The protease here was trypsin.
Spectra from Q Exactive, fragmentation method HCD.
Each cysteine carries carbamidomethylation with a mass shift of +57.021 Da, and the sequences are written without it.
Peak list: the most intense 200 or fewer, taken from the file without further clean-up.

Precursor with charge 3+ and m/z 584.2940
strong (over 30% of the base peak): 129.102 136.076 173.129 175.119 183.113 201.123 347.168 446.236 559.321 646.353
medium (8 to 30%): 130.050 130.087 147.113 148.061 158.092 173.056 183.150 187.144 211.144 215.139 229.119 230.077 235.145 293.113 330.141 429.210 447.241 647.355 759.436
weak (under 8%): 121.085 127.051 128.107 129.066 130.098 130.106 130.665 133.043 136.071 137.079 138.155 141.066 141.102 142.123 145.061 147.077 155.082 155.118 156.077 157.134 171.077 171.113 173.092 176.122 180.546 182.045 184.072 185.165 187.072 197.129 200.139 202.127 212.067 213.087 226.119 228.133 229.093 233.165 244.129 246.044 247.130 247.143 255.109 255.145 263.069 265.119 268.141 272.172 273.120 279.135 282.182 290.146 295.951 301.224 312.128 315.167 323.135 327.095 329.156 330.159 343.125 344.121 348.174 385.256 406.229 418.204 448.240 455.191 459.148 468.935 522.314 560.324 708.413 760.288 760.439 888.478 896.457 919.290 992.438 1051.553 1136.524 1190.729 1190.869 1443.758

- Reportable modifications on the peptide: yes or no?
  No modification to report.

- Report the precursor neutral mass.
  By the relation M = (m/z − 1.00728) × 3, M is 1749.860 Da.

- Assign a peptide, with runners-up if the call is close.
  LDNNDKYEISIVGDR
Probability: 0.99
Other candidates: n/a

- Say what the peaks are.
  m/z 136.076: immonium Y
m/z 137.079: immonium Y M+1
m/z 145.061: int(GD-CO)
m/z 158.092: y1-NH3
m/z 173.056: int(GD)
m/z 175.119: y1
m/z 176.122: y1 M+1
m/z 201.123: a2
m/z 202.127: a2 M+1
m/z 229.093: int(NN)
m/z 229.119: b2
m/z 230.077: int(DN)
m/z 244.129: int(DK)
m/z 265.119: int(YE-CO)
m/z 273.120: y2-NH3
m/z 290.146: y2
m/z 293.113: int(YE)
m/z 315.167: a3
m/z 329.156: y3-H2O
m/z 330.141: y3-NH3
m/z 344.121: int(DNN)
m/z 347.168: y3
m/z 348.174: y3 M+1
m/z 429.210: y4-NH3
m/z 446.236: y4
m/z 447.241: y4 M+1
m/z 448.240: y4 M+2
m/z 459.148: int(DNND)
m/z 559.321: y5
m/z 560.324: y5 M+1
m/z 646.353: y6
m/z 647.355: y6 M+1
m/z 759.436: y7
m/z 760.439: y7 M+1
m/z 888.478: y8
m/z 992.438: b8